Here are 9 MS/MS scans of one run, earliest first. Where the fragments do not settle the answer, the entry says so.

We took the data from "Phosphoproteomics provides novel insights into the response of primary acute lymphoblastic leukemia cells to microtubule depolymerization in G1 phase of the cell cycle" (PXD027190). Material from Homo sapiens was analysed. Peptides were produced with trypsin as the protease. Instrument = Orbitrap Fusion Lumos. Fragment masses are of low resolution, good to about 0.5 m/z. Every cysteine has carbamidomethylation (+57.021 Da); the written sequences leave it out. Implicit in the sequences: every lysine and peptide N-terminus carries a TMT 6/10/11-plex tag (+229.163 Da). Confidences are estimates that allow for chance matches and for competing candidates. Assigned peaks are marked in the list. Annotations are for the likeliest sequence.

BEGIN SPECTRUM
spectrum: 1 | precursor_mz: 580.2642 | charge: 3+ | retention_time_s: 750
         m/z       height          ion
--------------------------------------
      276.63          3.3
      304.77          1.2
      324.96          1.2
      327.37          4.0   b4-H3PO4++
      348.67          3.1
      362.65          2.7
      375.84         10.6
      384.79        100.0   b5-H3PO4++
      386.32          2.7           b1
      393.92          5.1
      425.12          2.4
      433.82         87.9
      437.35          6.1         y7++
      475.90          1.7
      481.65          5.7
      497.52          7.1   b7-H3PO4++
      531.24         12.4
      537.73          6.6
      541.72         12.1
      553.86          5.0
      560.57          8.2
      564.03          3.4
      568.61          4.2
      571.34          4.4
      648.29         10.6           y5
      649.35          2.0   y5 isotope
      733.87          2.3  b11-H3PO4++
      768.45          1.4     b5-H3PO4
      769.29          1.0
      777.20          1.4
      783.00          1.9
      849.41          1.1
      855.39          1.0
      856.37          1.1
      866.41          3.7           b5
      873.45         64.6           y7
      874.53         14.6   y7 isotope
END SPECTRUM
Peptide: RPS[Phospho]TDPQPCSER
Conf.: 0.95
Lower-ranked matches: none close
Bond coverage: 3 of 11
Protein match: Protein naked cuticle homolog 2 (NKD2, Q969F2)
Precursor neutral mass: 1737.771 Da

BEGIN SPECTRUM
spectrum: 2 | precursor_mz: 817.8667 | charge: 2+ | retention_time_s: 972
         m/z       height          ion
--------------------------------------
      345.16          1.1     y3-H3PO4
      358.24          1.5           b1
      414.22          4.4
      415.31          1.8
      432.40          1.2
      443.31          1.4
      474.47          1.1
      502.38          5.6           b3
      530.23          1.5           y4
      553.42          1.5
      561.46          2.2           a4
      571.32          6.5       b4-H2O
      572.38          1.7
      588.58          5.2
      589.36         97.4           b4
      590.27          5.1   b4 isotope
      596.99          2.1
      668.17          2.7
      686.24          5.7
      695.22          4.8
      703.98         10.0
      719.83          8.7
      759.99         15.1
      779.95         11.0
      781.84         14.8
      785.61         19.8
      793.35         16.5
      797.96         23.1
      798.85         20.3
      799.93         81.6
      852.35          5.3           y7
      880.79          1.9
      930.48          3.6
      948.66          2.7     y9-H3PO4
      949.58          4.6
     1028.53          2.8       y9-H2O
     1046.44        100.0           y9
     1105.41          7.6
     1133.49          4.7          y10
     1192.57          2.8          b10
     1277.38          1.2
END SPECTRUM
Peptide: QGSSPPPPQSS[Phospho]QE
Conf.: 0.98
Lower-ranked matches: none close
Bond coverage: 6 of 12
Protein match: E3 ubiquitin-protein ligase MARCHF6 (MARCHF6, O60337)
Precursor neutral mass: 1633.719 Da

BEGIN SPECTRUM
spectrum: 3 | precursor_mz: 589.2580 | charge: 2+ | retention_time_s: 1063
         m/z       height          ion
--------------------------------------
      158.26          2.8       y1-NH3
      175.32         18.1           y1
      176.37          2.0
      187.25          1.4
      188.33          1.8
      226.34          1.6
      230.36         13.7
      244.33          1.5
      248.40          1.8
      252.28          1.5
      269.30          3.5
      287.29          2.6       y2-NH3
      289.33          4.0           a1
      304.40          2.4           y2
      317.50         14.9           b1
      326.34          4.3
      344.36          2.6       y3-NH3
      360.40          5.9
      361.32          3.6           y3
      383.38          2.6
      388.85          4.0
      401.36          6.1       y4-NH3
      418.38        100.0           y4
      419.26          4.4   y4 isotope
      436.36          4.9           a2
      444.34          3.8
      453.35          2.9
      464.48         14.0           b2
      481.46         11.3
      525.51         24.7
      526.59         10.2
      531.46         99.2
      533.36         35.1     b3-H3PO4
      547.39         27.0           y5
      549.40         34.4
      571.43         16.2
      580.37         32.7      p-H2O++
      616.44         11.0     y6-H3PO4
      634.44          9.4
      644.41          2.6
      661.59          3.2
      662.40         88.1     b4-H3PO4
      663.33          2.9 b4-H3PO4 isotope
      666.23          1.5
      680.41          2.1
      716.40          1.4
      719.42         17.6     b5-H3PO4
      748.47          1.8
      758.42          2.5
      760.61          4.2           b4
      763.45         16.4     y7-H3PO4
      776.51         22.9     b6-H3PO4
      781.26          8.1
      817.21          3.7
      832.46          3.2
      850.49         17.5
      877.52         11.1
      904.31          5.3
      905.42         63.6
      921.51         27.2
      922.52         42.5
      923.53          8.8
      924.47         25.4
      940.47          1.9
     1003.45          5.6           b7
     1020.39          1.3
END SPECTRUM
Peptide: SFS[Phospho]EGGER
Conf.: 0.95
Lower-ranked matches: none close
Bond coverage: 7 of 7
Protein match: mRNA decay activator protein ZFP36L1 (ZFP36L1, Q07352)
Precursor neutral mass: 1176.501 Da

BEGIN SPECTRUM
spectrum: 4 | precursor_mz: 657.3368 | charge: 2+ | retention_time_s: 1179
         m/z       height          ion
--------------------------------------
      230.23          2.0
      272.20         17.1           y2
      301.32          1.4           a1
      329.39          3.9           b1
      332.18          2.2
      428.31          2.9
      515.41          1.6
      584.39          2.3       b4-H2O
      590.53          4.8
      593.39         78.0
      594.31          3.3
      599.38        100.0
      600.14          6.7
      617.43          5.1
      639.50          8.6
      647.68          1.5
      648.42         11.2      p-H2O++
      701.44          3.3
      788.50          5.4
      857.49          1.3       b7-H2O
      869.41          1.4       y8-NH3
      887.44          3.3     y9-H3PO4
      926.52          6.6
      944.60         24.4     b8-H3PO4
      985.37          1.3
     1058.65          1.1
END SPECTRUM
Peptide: VVSSVSSS[Phospho]PR
Conf.: 0.75
Lower-ranked matches: VVSSVSS[Phospho]SPR (0.10); VVSSVS[Phospho]SSPR (0.05); VVSS[Phospho]VSSSPR (0.05)
The fragments leave the site open.
Protein match: Lysine-specific demethylase 5A (KDM5A, P29375)
Precursor neutral mass: 1312.659 Da

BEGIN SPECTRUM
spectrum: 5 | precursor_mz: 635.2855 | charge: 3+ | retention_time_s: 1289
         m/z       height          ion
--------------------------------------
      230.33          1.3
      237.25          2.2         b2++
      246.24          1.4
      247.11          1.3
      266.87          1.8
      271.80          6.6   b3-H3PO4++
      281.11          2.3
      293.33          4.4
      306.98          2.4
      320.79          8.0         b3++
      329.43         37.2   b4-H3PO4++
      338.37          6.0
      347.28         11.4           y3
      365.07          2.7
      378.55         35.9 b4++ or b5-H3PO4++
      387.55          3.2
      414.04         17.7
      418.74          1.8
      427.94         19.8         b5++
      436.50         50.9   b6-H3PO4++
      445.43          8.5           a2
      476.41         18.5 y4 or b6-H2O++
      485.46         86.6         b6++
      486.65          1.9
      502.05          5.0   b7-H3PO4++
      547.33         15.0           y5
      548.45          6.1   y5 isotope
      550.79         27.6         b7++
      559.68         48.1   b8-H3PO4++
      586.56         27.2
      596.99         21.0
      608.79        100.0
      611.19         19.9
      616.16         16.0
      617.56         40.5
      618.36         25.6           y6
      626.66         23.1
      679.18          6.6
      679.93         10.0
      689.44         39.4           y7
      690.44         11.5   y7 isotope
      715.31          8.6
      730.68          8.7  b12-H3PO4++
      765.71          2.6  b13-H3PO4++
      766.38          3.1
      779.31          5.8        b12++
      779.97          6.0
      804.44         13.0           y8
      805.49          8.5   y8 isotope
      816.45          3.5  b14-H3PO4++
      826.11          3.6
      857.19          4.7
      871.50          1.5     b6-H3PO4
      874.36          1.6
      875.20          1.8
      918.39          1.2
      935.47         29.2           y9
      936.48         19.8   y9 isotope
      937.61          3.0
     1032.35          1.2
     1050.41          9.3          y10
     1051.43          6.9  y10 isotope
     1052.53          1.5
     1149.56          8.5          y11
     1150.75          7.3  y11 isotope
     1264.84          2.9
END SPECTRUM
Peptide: SRS[Phospho]DVDMDAAAEATR
Conf.: 0.55
Lower-ranked matches: S[Phospho]RSDVDMDAAAEATR (0.40)
The fragments leave the site open.
Protein match: Rho guanine nucleotide exchange factor 11 (ARHGEF11, O15085)
Precursor neutral mass: 1902.835 Da

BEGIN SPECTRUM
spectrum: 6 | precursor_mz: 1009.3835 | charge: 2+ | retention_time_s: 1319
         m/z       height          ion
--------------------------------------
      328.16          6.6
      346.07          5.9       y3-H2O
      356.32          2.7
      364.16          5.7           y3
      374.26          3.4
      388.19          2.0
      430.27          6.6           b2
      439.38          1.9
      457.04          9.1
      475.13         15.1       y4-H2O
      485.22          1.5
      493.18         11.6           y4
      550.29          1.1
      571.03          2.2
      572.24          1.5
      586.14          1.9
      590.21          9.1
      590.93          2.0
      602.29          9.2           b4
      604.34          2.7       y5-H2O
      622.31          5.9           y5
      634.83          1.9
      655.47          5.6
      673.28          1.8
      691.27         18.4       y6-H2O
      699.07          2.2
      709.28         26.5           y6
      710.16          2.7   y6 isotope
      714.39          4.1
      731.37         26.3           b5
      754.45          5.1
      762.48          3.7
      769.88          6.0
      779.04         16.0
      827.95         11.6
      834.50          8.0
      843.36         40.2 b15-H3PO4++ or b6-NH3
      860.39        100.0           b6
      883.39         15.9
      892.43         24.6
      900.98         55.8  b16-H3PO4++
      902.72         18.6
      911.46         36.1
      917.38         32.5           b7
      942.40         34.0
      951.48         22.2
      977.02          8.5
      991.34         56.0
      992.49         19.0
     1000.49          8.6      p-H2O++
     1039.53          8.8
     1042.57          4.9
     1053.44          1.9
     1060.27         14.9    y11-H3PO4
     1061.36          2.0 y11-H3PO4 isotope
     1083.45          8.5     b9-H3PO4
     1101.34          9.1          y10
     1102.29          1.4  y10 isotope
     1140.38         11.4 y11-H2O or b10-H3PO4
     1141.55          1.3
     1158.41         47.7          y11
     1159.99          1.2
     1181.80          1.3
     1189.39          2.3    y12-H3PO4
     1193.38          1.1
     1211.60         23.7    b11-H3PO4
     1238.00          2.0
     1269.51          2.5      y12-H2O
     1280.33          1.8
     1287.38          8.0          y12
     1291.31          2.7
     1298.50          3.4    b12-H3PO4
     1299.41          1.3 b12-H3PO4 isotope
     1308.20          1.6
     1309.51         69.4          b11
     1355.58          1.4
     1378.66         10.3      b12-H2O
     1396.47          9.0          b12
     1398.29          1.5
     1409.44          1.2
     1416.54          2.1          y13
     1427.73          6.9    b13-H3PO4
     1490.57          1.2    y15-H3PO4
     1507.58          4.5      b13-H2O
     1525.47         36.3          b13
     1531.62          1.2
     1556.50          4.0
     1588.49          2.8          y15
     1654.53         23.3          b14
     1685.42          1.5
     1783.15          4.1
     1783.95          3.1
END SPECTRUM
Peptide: AEGDEEGPS[Phospho]GASEEEDT
Conf.: 0.99
Lower-ranked matches: none close
Bond coverage: 9 of 16
Protein match: Tripartite motif-containing protein 44 (TRIM44, Q96DX7)
Precursor neutral mass: 2016.752 Da

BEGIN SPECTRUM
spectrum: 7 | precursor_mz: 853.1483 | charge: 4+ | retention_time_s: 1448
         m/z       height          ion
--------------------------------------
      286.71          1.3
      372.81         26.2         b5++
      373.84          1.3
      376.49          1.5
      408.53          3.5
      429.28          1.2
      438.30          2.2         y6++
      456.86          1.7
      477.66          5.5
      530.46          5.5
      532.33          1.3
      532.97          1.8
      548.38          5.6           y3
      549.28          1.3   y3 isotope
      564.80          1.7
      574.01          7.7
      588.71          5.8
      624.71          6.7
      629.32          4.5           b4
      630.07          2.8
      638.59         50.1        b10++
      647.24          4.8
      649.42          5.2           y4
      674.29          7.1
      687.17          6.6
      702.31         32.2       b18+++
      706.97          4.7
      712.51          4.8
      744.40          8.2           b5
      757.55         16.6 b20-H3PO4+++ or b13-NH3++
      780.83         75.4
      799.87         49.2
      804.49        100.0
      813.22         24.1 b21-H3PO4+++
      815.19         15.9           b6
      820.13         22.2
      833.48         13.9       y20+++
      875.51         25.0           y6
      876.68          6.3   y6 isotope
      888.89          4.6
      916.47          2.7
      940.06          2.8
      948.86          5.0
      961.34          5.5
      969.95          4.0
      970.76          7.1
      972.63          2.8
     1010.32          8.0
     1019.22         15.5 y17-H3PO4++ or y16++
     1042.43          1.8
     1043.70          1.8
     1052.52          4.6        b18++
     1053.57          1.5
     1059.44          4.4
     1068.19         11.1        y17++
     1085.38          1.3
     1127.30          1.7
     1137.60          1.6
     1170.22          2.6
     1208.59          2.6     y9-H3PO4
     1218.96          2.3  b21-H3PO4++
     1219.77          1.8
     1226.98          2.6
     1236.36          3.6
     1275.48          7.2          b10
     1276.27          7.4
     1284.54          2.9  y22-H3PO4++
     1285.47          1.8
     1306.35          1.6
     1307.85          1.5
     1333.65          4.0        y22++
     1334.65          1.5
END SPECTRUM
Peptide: RGEGDAPFSEPGTTSTQRPS[Phospho]S[Phospho]PETATK
Conf.: 0.60
Lower-ranked matches: RGEGDAPFSEPGTTS[Phospho]TQRPSS[Phospho]PETATK (0.20)
The fragments leave the site open.
Precursor neutral mass: 3408.564 Da

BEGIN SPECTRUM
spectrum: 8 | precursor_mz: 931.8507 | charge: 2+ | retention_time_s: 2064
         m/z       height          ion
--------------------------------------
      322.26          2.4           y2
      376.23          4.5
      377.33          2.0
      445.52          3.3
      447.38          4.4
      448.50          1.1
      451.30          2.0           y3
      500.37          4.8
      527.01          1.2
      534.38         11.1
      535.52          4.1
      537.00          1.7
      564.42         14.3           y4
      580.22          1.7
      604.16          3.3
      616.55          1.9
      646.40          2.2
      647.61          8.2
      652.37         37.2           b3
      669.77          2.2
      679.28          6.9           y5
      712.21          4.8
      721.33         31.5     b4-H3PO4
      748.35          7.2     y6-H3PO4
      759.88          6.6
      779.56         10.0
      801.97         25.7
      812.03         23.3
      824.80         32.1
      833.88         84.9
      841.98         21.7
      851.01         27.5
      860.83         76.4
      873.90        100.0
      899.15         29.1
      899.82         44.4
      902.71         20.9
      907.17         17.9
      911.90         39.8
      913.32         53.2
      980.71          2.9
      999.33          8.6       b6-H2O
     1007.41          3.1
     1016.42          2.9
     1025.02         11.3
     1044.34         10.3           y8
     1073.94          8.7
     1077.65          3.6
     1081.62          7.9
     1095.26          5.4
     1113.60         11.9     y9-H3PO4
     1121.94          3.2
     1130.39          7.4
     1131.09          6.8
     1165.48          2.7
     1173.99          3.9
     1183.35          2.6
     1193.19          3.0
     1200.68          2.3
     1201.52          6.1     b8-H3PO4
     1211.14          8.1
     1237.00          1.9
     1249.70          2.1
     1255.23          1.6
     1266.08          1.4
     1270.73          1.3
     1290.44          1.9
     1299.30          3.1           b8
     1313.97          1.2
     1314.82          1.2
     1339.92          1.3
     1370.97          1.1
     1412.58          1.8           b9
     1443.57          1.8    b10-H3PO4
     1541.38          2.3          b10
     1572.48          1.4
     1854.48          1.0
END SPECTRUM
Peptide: FCDS[Phospho]PTS[Phospho]DLEM[Oxidation]R
Conf.: 0.60
Lower-ranked matches: FCDS[Phospho]PT[Phospho]SDLEM[Oxidation]R (0.30)
The fragments leave the site open.
Protein match: Zinc finger protein 609 (ZNF609, O15014)
Precursor neutral mass: 1861.687 Da

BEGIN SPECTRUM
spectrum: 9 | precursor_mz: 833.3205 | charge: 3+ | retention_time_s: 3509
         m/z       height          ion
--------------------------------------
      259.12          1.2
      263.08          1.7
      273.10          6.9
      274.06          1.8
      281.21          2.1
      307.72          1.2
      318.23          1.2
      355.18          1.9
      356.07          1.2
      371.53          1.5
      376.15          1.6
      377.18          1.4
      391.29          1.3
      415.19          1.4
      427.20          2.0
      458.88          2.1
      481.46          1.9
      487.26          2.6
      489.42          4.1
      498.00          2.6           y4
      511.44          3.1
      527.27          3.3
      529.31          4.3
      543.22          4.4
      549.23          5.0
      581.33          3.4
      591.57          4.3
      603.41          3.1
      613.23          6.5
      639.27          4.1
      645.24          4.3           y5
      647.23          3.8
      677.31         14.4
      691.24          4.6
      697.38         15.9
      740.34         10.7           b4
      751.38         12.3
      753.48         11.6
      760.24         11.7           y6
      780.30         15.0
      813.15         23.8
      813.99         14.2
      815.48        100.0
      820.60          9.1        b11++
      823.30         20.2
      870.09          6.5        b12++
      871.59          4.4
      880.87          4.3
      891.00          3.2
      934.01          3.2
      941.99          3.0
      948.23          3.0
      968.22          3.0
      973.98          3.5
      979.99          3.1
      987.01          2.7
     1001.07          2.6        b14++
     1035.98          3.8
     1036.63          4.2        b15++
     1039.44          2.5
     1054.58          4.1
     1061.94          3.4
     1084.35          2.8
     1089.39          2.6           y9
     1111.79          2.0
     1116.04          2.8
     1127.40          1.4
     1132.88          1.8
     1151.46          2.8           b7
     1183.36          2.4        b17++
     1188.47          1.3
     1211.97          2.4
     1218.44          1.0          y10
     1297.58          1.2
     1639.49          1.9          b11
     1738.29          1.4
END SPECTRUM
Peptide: YFAES[Phospho]DEEEDDVDFAM[Oxidation]FN
Conf.: 0.65
Lower-ranked matches: Y[Phospho]FAESDEEEDDVDFAM[Oxidation]FN (0.25)
The fragments leave the site open.
Protein match: DNA topoisomerase 2-beta (TOP2B, Q02880)
Precursor neutral mass: 2496.940 Da